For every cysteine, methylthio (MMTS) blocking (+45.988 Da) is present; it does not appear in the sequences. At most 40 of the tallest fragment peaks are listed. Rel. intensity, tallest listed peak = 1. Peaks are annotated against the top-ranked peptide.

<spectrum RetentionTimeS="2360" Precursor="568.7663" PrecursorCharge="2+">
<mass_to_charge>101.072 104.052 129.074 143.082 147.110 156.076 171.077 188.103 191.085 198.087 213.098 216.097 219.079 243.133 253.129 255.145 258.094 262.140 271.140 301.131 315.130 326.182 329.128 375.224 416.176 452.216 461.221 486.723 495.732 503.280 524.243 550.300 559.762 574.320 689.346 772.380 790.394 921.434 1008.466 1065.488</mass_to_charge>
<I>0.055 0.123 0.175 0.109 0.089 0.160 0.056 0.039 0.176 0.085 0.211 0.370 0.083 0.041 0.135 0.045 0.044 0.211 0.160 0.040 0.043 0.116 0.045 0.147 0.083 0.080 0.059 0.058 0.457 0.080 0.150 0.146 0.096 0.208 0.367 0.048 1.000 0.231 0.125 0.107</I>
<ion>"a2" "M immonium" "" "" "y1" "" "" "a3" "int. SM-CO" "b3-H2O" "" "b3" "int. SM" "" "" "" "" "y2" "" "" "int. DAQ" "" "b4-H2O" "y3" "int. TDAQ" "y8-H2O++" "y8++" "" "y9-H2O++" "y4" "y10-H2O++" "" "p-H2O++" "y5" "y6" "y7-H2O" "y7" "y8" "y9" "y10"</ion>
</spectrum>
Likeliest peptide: AGSMTDAQIDK (confident, 99%)
Modified residues: none | Monoisotopic mass: 1135.5179 Da | Intensity explained: 75% | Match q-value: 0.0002 | From protein: DUF148 domain-containing protein (HPBE_LOCUS24191, A0A183GNC2) | Stretches of unproven order: none

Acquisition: The biological source of the sample is Heligmosomoides polygyrus bakeri. Recorded for this sample: material: excretory-secretory products; time: L4 stage (6 days post infection). Protease for the digest: trypsin. Mass spectrometer: LTQ Orbitrap Elite.